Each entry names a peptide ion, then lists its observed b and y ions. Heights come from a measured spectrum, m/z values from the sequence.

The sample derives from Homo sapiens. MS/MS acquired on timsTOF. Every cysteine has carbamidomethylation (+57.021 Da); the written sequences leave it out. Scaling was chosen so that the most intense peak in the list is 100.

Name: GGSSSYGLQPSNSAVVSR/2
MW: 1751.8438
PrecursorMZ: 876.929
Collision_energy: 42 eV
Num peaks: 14
262.151 84 y2+
361.219 57 y3+
460.288 54 y4+
539.210 17 b6+
596.231 35 b7+
709.315 49 b8+
732.400 39 y7+
837.374 55 b9+
916.485 100 y9+
1044.543 37 y10+
1157.627 19 y11+
1214.649 30 y12+
1377.712 20 y13+
1392.639 9 b15+

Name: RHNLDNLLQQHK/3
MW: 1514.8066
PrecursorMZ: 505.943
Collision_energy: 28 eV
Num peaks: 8
284.172 100 y2+
318.664 54 b5++
408.210 88 b3+
540.289 90 y4+
636.321 100 b5+
653.373 57 y5+
750.364 62 b6+
976.532 68 b8+

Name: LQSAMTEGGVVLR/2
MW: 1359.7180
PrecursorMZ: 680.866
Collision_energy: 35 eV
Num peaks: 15
242.150 15 b2+
329.182 72 b3+
387.271 36 y3+
400.219 42 b4+
531.260 16 b5+
600.383 98 y6+
632.307 48 b6+
729.425 79 y7+
761.350 61 b7+
818.371 26 b8+
830.473 100 y8+
961.514 27 y9+
1032.551 26 y10+
1119.583 55 y11+
1247.641 5 y12+

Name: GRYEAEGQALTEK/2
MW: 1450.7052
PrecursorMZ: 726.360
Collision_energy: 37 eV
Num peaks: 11
276.155 61 y2+
377.193 65 b3+
490.287 21 y4+
561.324 37 y5+
577.273 52 b5+
706.315 100 b6+
746.404 46 y7+
891.396 34 b8+
946.484 31 y9+
962.433 53 b9+
1075.517 41 b10+

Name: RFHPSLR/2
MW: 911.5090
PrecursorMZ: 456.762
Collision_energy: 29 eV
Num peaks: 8
288.203 88 y2+
441.236 70 b3+
472.288 62 y4+
538.288 26 b4+
609.347 82 y5+
625.320 52 b5+
738.405 100 b6+
756.415 91 y6+

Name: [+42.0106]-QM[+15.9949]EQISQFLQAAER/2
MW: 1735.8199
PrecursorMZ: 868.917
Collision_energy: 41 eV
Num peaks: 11
304.162 71 y2+
375.199 21 y3+
446.236 11 y4+
574.294 100 y5+
687.378 24 y6+
834.447 40 y7+
1049.537 55 y9+
1162.621 16 y10+
1290.680 27 y11+
1419.723 52 y12+
1562.716 46 b13+